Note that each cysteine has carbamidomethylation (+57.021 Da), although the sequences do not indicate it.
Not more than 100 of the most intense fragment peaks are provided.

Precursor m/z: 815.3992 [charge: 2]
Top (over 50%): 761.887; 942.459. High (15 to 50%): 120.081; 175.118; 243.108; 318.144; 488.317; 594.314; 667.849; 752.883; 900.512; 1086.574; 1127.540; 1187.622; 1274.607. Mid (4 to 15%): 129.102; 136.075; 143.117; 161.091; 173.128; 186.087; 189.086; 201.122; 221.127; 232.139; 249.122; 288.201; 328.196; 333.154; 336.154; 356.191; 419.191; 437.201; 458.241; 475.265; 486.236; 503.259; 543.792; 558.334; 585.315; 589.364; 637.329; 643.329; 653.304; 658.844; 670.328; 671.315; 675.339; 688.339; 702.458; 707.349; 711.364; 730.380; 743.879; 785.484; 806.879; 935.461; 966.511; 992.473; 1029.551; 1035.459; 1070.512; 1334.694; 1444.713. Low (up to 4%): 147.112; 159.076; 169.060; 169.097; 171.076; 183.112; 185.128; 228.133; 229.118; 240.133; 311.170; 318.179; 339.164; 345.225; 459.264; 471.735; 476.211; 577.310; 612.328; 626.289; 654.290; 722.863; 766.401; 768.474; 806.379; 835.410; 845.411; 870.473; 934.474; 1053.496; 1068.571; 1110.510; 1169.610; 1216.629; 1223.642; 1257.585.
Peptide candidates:
1) GQGLFGQPDGDVNLGR	99%
Chemical formula: C69H108N22O24
Mass error: -4.2 ppm
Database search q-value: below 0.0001
Precursor neutral mass: 1628.784 Da
Order not shown by the fragments: G1-Q2, G10-D11
Assignments: 175.118: y1; 232.139: y2; 345.225: y3; 459.264: y4; 558.334: y5; 730.380: y7; 845.411: y8; 942.459: y9; 471.735: y9^2+; 1070.512: y10; 1127.540: y11; 1274.607: y12; 1444.713: y14; 722.863: y14^2+; 186.087: b2; 243.108: b3; 356.191: b4; 503.259: b5; 688.339: b7; 328.196: y3-NH3; 1053.496: y10-NH3; 1110.510: y11-NH3; 1257.585: y12-NH3; 169.060: b2-NH3; 339.164: b4-NH3; 486.236: b5-NH3; 670.328: b7-H2O; 671.315: b7-NH3; 475.265: a5; 806.879: parent-NH3^2+; 318.179: internal GLF; 333.154: internal FGQ; 120.081: F immonium

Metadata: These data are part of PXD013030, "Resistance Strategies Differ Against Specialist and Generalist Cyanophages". Experimental condition: organism: Synechococcus; treatment: cyanophage infection. The digestion used trypsin. Recorded with HCD fragmentation (instrument: Q Exactive).